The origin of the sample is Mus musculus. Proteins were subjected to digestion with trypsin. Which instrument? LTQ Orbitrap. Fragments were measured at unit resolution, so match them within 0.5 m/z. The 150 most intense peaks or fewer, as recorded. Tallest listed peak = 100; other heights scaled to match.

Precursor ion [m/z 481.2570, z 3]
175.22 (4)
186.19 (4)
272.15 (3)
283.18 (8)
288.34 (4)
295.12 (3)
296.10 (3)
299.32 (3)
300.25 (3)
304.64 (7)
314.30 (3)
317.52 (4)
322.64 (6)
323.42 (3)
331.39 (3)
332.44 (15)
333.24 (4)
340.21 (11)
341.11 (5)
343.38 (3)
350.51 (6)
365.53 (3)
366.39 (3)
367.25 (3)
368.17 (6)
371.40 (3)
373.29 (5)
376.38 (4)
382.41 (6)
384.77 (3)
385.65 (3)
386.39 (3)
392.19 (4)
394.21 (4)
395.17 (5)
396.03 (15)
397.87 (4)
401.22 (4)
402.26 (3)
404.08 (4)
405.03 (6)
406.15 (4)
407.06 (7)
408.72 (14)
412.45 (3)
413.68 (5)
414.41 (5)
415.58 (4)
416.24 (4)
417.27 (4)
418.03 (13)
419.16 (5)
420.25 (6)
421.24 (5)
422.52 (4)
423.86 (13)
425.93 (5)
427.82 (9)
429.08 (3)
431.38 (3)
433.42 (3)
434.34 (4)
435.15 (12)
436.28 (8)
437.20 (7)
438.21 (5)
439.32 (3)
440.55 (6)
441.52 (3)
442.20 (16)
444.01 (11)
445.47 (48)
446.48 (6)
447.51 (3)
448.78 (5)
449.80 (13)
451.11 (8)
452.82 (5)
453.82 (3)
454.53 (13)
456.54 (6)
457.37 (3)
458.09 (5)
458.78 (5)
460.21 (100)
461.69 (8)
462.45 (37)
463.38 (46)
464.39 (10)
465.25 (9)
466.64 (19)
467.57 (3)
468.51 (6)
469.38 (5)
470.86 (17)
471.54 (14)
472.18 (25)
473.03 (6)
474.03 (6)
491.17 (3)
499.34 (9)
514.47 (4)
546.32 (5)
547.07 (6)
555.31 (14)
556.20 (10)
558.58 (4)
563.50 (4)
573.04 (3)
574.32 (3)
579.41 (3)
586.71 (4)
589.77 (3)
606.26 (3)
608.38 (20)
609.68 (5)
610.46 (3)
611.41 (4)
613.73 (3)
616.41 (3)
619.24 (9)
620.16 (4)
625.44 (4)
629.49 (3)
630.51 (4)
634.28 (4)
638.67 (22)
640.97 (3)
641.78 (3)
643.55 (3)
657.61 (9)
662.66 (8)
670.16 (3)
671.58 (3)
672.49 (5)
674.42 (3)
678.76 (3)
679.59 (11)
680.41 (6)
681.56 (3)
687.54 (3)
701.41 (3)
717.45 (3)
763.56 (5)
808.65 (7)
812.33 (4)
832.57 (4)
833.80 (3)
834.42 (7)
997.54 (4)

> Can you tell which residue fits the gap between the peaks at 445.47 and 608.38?
The gap equals 162.91 and corresponds to tyrosine (Y), which has a residue mass of 163.06.

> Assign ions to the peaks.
{"332.44": "y3+ +GKK", "445.47": "y4+ +L", "608.38": "y5+ +Y", "679.59": "y6+ +A", "340.21": "y6++", "808.65": "y7+ +E", "555.31": "y10++ +ETA", "462.45": "b3+ +[+57.0215]-M[+15.9949]KE", "563.50": "b4+ +T", "763.56": "b6+ +AE", "834.42": "b7+ +A", "418.03": "b7++", "997.54": "b8+ +Y", "499.34": "b8++", "396.03": "y7-H2O++", "446.48": "y4+ 13C", "680.41": "y6+ 13C"}

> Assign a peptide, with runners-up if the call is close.
  [+57.0215]-M[+15.9949]KETAEAYLGKK [90%]